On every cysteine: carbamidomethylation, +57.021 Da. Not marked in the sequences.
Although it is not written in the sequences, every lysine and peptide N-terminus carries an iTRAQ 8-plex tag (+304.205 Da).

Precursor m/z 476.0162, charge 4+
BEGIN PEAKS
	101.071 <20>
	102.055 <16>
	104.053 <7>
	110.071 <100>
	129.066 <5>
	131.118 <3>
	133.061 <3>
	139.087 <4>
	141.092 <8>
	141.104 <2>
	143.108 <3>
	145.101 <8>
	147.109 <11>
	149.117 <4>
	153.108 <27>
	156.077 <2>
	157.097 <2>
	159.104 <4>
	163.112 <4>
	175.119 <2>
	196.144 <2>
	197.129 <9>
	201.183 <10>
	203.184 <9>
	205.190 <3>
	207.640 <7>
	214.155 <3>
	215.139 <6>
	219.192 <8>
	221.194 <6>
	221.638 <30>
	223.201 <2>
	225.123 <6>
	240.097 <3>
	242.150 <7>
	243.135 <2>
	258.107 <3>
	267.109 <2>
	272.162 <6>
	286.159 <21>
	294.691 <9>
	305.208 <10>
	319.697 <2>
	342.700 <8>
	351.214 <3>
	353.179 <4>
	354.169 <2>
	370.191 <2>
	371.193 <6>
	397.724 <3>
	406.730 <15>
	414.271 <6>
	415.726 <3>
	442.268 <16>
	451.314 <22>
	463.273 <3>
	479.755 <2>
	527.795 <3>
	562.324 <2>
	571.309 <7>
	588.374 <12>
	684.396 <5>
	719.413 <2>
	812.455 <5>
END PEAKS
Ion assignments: 451.314 = y1 +K | 588.374 = y2 +H | 294.691 = y2^2 | 719.413 = y3 +M | 442.268 = b1 +H | 221.638 = b1^2 | 571.309 = b2 +E | 286.159 = b2^2 | 684.396 = b3 +L | 342.700 = b3^2 | 812.455 = b4 +Q | 406.730 = b4^2 | 463.273 = b5^2 +L | 527.795 = b6^2 +E | 415.726 = y4-17^2 | 479.755 = y5-18^2 | 397.724 = b4-18^2 | 414.271 = a1 | 214.155 = int(LQ-28) | 215.139 = int(EL-28) | 225.123 = int(EL-18) | 240.097 = int(EQ-18) | 242.150 = int(LQ) | 243.135 = int(EL) | 258.107 = int(EQ) | 353.179 = int(ELQ-18) | 371.193 = int(ELQ) | 101.071 = Q immonium | 102.055 = E immonium | 104.053 = M immonium | 110.071 = H immonium | 305.208 = cleaved tag
Proposed sequence: HELQLEQMHK
Posterior probability: 99%
Modifications: only the fixed ones | Mass error: -4.9 ppm | Share of listed intensity explained: 68% | Cleavages seen: 9 of 9 | Precursor neutral mass: 1900.036 Da | Order not shown by the fragments: none

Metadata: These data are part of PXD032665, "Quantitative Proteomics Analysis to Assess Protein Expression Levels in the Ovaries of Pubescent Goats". The analysed material came from Capra hircus. Ovarian proteins extracted, trypsin digested, iTRAQ labelled and pooled; Easy-nLC 1200 C18 nano-LC (60 min gradient) coupled to Orbitrap Exploris 480, nano-ESI positive, data-dependent acquisition with HCD. Sample details: strain: Anhui white goat; material: ovary; itraq mix: prepubertal and pubertal ovaries. Proteolysis: trypsin.